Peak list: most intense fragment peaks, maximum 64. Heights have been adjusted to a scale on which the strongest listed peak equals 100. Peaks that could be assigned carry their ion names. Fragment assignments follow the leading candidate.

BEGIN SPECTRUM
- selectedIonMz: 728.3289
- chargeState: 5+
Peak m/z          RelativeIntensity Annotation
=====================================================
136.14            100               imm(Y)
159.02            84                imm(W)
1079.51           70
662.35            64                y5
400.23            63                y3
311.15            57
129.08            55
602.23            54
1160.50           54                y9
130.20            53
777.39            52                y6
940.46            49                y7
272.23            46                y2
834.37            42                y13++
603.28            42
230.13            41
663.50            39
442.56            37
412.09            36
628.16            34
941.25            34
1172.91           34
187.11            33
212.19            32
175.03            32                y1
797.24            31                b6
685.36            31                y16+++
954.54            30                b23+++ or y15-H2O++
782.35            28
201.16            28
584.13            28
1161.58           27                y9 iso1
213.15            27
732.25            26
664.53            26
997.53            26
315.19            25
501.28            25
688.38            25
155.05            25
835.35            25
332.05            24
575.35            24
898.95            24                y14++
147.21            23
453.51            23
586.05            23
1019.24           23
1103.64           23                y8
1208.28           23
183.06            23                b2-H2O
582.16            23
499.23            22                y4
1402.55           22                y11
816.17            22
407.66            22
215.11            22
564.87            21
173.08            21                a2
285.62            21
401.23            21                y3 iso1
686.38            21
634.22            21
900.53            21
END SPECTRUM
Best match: EAQKY[Phospho]PNAELAWCQEEHKNQGYYDYVKPR, 0.99
Mods: phosphorylation on Y5; Theoretical neutral mass: 3636.6133 Da; Precursor mass error: -1.4 ppm; Matched intensity: 39%; Bonds covered: 14 of 28; Protein match: 2-oxoglutarate dehydrogenase complex component E1 (Ogdh, Q60597); Taxon: Mus musculus

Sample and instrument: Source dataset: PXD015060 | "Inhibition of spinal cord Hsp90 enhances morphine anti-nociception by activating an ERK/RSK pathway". Species of origin: Mus musculus. Sample conditions: material: spinal cord lysate; extract: SDS-PAGE gel slice, in-gel trypsin digest. Instrument of acquisition: Orbitrap Fusion Lumos. Low-resolution MS/MS; allow 0.5 m/z on fragment masses.